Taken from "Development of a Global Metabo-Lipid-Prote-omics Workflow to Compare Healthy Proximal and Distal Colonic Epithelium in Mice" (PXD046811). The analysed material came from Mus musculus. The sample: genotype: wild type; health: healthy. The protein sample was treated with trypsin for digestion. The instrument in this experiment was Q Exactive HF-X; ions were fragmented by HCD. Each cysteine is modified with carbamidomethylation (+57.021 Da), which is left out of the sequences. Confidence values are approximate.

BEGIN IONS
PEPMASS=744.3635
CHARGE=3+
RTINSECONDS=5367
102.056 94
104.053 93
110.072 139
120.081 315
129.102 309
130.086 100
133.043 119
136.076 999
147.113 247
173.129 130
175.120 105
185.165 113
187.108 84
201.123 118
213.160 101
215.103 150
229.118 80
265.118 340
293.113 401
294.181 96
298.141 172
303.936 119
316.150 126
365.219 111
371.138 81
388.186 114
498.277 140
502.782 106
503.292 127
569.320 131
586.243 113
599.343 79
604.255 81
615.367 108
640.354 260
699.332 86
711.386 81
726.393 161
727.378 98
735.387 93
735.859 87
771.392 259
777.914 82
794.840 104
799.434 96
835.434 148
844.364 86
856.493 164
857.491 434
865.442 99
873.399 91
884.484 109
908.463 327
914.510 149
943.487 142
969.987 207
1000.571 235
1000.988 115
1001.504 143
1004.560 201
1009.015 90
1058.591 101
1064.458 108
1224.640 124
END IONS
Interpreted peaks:
E immonium: 102.056
H immonium: 110.072
F immonium: 120.081
y1-H2O: 129.102
y1-NH3: 130.086
Y immonium: 136.076
y1: 147.113
a2: 265.118
b2: 293.113
y2: 294.181
y3: 365.219
y8++: 502.782
y5: 615.367
y6-H2O: 726.393
y6-NH3: 727.378
y7: 857.491
y17++: 969.987
y8: 1004.560
b10: 1064.458
y10: 1224.640
Rank 1: YETEKNNGAGYFLEHLAFK (prob. 99%)
Precursor error: -0.4 ppm; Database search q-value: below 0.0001; Protein: Cytochrome b-c1 complex subunit 1, mitochondrial (Uqcrc1, Q9CZ13); Organism: Mus musculus; Residues whose order the peaks leave open: Y1-E2, T3-A9, L13-E14, H15-L16